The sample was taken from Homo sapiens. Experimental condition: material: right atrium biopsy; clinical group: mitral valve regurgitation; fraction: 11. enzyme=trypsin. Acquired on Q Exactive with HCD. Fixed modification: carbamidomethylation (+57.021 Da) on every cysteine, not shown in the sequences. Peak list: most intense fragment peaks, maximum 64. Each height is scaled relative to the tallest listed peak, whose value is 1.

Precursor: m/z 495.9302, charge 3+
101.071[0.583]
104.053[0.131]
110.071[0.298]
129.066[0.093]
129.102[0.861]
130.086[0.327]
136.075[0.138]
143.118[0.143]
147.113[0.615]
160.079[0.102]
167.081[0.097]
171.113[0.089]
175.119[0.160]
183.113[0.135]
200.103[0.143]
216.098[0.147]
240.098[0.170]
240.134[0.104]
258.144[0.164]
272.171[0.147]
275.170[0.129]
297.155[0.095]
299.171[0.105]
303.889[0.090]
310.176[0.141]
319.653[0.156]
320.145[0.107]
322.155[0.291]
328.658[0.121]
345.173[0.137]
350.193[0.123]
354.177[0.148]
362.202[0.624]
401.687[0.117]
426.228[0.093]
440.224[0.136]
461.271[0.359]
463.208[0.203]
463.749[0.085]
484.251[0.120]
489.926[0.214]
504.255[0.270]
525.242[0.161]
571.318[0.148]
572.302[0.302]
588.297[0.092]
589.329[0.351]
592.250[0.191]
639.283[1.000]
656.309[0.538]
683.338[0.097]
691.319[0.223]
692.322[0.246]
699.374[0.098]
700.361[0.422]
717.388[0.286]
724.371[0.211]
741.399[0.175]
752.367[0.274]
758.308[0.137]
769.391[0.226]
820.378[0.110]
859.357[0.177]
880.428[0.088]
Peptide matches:
* QQRENIQQVSQK	0.99
PTMs: none
Molecular formula: C60H104N22O22
Calculated monoisotopic mass: 1484.7696 Da
Explained intensity: 67%
Cleavages seen: 7 of 11
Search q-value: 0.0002
Protein: Oxidation resistance protein 1 (OXR1, Q8N573)
Protein positions: 517-528
Protein's organism: Homo sapiens
Peak labels: a1 (101.071), y1-H2O (129.102), y1-NH3 (130.086), y1 (147.113), internal-SQ (216.098), b2-NH3 (240.098), y2-NH3 (258.144), y2 (275.170), b5-H2O++ (319.653), b5-NH3++ (320.145), b5++ (328.658), y3-NH3 (345.173), y6-H2O++ (350.193), y3 (362.202), b7-H2O++ (440.224), y4 (461.271), internal-NIQQ (484.251), precursor-H2O+++ (489.926), b8-H2O++ (504.255), b4-NH3 (525.242), y5-H2O (571.318), y5-NH3 (572.302), y5 (589.329), b5-NH3 (639.283), b5 (656.309), y6-H2O (699.374), y6-NH3 (700.361), y6 (717.388), a6 (741.399), b6-NH3 (752.367), b6 (769.391), b7-NH3 (880.428)